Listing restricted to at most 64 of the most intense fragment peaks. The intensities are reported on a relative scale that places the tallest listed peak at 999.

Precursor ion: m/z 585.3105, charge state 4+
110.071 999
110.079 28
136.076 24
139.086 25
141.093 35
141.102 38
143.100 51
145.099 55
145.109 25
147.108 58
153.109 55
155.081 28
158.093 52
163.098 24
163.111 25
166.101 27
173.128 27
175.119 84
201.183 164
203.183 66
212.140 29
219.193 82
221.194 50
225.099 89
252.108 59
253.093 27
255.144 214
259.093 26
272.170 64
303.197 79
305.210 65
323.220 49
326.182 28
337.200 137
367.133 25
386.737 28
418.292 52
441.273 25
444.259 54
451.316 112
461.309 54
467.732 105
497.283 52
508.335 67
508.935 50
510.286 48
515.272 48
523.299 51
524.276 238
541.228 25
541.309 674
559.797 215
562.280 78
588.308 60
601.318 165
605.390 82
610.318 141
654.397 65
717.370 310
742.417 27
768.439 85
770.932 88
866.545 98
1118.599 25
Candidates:
1. (+304.21)-RPDC(+57.02)TLATVDHNIPTAPR 0.99
Modifications: an iTRAQ 8-plex tag on the N-terminus and carbamidomethylation on C4
Monoisotopic mass: 2337.2166 Da
Error: -1.6 ppm
Cleavages seen: 13 of 17
Source protein: 3-isopropylmalate dehydratase (PCOR1329_LOCUS74514, A0ABN9X8V9)
Matched peaks:
imm. H: 110.071
y1-NH3: 158.093
y1: 175.119
internal-DH-CO: 225.099
internal-HN: 252.108
internal-DH: 253.093
y2-NH3: 255.144
y2: 272.170
whole tag: 305.210
y3-NH3: 326.182
b3++: 337.200
internal-DHN: 367.133
y4: 444.259
b1: 461.309
b5++: 467.732
b6-H2O++: 515.272
y5-H2O: 523.299
b6++: 524.276
y5: 541.309
b7++: 559.797
b12+++: 562.280
b8-H2O++: 601.318
b8++: 610.318
y6: 654.397
b10++: 717.370
y7: 768.439
b7: 1118.599

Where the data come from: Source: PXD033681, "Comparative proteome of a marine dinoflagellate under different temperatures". The sample was obtained from Prorocentrum donghaiense. The study asks how temperature changes the proteome of the marine dinoflagellate Prorocentrum donghaiense. Cultures were acclimated semi-continuously at 19, 22, 25 and 28 °C, and two biological replicates per temperature were combined in one iTRAQ 8-plex set that was fractionated before LC-MS/MS. Digested with trypsin. Instrument: Q Exactive (fragmentation by HCD).